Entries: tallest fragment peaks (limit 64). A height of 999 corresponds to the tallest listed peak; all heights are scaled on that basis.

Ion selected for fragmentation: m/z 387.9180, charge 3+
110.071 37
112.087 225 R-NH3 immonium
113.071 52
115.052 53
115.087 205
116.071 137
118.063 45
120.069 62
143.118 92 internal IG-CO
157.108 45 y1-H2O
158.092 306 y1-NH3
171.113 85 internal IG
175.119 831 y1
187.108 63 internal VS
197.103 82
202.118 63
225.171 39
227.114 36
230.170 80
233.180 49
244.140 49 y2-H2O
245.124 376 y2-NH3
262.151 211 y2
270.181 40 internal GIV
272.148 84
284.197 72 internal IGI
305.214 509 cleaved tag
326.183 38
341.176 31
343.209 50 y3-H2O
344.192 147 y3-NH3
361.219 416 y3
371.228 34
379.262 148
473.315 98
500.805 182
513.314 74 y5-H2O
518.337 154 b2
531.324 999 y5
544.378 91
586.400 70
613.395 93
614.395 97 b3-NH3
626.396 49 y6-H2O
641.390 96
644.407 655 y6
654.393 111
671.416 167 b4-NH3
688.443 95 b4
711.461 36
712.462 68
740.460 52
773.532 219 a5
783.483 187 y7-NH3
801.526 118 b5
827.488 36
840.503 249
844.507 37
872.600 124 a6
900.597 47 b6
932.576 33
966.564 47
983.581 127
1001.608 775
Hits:
#1 (tmtpro)-GRIGIVSR	confident
Modified residues: a TMTpro tag on the N-terminus
Elemental formula: C44[13C]7H93N15[15N]2O13
Error: +0.6 ppm
Intensity explained: 65%
Backbone bonds with an ion: 6 of 7
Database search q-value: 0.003
Protein's organism: Mus musculus
Neutral mass: 1160.732 Da

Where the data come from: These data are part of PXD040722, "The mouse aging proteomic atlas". Sample: Mus musculus. Sample details: strain: C57BL/6J; genotype: wild type; mixed in run: ages 6, 15, 24 and 30 months. Proteolysis: trypsin. Mass spectrometer: Orbitrap Fusion Lumos.